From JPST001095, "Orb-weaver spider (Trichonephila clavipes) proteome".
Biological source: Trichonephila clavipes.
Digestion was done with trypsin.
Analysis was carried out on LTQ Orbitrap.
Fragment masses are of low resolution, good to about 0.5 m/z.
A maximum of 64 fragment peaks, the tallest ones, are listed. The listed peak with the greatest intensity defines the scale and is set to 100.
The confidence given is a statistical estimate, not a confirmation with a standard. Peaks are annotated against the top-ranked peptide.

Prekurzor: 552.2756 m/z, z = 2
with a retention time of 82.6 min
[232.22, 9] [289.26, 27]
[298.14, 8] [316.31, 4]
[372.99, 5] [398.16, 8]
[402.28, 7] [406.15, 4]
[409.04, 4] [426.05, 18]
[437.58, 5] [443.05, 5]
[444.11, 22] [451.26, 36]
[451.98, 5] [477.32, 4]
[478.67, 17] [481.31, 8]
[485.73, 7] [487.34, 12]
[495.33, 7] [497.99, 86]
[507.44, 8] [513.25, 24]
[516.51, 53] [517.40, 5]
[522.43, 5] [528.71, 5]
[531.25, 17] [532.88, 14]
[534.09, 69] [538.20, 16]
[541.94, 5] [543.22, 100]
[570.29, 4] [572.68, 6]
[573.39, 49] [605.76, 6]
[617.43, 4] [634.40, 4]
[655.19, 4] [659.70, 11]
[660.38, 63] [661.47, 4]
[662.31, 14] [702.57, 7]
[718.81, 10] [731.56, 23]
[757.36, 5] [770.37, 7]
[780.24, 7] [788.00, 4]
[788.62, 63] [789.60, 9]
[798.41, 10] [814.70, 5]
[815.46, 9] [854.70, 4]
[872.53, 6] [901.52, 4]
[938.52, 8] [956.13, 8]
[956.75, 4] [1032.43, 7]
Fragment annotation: 232.22 (y2), 289.26 (y3), 298.14 (b3-18), 316.31 (b3), 402.28 (y4), 451.26 (y10(2+)), 513.25 (b6-18), 516.51 (y5), 517.40 (y5 isotope), 531.25 (b6), 543.22 (precursor-18(2+)), 570.29 (b7-18), 573.39 (y6), 660.38 (y7), 661.47 (y7 isotope), 731.56 (y8), 770.37 (y9-18), 788.62 (y9), 789.60 (y9 isotope), 798.41 (b9-17), 815.46 (b9), 872.53 (b10)
Best hit: N(+0.98)SLGASGNIGGR
Confidence: 0.98
Modifications: deamidation on N1
Elemental formula: C43H74N16O18
Monoisotopic mass: 1102.5367 Da
Error: -0.0 ppm
Cleavages seen: 9 of 11
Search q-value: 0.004
Protein match: Major ampullate spidroin 3B variant 3 (MaSp3B3, A0A8X6WIM3)
Organism: Trichonephila clavipes
Observed mass: 1102.537 Da
Order not fixed by the main ion series: N1-S2, G11-R12